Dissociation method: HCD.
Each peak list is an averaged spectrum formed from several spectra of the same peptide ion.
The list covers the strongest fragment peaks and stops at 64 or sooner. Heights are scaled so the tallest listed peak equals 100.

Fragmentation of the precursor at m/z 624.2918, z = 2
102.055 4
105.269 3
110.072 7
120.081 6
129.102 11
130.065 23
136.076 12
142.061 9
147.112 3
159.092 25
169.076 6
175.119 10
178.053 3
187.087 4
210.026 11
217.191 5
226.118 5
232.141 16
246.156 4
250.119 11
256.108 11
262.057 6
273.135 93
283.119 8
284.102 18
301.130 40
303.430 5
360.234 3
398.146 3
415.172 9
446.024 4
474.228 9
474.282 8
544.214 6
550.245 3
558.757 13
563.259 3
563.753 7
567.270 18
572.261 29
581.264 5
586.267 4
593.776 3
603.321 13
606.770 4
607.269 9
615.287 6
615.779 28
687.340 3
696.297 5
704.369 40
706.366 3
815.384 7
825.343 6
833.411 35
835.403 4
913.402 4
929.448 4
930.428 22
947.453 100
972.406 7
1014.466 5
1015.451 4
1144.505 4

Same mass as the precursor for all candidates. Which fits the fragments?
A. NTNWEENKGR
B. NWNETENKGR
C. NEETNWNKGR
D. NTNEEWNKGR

Option B.

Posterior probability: 99%
Fragment matches:
immonium E	102.06
immonium W	159.09
y1	175.12
y2	232.14
a2	273.14
b2-H2O	283.12
b2-NH3	284.10
b2	301.13
y3	360.23
b3-NH3	398.15
b3	415.17
y8 2+	474.23
y4	474.28
b4	544.21
y9-NH3 2+	558.76
y9 2+	567.27
y5	603.32
precursor-H2O 2+	615.29
precursor-NH3 2+	615.78
y6-NH3	687.34
y6	704.37
y7	833.41
y8-H2O	929.45
y8-NH3	930.43
y8	947.45